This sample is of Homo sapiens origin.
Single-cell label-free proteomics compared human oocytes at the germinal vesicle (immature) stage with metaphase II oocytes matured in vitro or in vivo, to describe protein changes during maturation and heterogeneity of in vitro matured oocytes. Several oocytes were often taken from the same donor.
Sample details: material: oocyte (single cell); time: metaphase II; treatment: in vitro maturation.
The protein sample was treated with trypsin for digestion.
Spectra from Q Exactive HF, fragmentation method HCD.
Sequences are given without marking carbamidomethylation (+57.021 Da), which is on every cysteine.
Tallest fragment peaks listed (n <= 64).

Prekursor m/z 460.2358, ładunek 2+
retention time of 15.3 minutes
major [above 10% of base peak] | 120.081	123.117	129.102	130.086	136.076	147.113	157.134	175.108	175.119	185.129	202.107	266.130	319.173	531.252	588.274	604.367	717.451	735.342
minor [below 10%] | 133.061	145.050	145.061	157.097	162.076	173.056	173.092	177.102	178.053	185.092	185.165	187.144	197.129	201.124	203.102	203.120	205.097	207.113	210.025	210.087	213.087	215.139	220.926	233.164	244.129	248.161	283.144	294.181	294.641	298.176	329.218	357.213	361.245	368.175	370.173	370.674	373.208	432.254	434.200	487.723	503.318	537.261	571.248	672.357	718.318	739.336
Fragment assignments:
mz,ion
175.119,y1
319.173,y3
434.200,y4
531.252,y5
266.130,y5++
588.274,y6
294.641,y6++
735.342,y7
368.175,y7++
185.129,b2
571.248,y6-NH3
718.318,y7-NH3
157.134,a2
145.061,int. GS
173.056,int. DG
177.102,int. FG-CO
185.092,int. PD-CO
205.097,int. FG
213.087,int. PD
120.081,F immonium
Match: AIFGPDGSR
Assignment confidence: high
Close rivals: none
PTMs: none
Monoisotopic mass: 918.4559 Da
Bond coverage: 6 of 8
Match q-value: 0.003
Neutral mass: 918.457 Da
Order taken from the database: A1-I2, G7-S8